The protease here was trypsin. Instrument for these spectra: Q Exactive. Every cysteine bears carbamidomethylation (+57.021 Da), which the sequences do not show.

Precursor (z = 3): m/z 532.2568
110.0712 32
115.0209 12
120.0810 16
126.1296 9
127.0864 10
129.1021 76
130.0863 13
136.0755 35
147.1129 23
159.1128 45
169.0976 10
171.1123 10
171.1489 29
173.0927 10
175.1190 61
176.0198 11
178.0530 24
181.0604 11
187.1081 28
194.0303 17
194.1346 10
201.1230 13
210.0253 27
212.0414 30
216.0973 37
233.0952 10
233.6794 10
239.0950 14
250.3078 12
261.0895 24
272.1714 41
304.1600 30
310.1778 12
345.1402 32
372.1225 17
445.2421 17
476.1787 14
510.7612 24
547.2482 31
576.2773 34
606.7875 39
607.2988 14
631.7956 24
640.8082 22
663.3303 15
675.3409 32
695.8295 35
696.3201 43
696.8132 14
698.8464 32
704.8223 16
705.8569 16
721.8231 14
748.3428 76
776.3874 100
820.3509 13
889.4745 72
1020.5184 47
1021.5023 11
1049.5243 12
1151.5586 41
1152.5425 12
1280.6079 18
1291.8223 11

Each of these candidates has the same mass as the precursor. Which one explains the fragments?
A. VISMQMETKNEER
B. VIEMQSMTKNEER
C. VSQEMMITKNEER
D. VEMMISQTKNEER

VSQEMMITKNEER, choice C.

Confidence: very high
Annotated peaks:
- a2, 159.1128
- b2-H2O, 169.0976
- y1, 175.1190
- b2, 187.1081
- SQ internal, 216.0973
- EM-CO internal, 233.0952
- EM internal, 261.0895
- y2, 304.1600
- SQE internal, 345.1402
- y7++, 445.2421
- SQEM internal, 476.1787
- y8++, 510.7612
- y4, 547.2482
- y9++, 576.2773
- y10-H2O++, 631.7956
- y10++, 640.8082
- y5, 675.3409
- y11-H2O++, 695.8295
- y11-NH3++, 696.3201
- y11++, 704.8223
- y12++, 748.3428
- y6, 776.3874
- y7, 889.4745
- y8, 1020.5184
- y9, 1151.5586
- y10, 1280.6079